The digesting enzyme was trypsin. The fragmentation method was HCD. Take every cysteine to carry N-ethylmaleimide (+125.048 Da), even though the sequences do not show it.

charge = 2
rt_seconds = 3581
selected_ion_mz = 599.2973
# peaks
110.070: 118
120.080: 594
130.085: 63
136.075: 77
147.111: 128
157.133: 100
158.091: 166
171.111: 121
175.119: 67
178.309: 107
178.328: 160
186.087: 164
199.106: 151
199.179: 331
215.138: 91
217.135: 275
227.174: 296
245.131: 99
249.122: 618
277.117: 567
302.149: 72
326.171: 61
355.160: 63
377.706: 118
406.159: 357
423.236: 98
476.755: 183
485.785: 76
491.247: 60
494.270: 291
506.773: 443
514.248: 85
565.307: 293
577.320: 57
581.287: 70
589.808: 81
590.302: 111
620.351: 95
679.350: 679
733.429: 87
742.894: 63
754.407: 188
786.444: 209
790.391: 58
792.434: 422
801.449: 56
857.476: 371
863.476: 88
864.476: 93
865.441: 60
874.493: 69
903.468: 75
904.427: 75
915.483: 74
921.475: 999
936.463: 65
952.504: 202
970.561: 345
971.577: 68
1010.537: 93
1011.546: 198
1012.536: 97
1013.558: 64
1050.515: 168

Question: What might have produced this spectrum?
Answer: FEEINAATFR (99%)

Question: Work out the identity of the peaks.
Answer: 921.475 [y8], 679.350 [y6], 249.122 [a2], 120.080 [immonium F], 277.117 [b2], 792.434 [y7], 406.159 [b3], 565.307 [y5], 494.270 [y4], 1050.515 [y9], 158.091 [y1-NH3], 186.087 [NA internal], 423.236 [y3], 903.468 [y8-H2O], 175.119 [y1]

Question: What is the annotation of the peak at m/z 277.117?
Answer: The peak at m/z 277.117 belongs to b2, i.e. the first 2 residues (FE), charge 1+.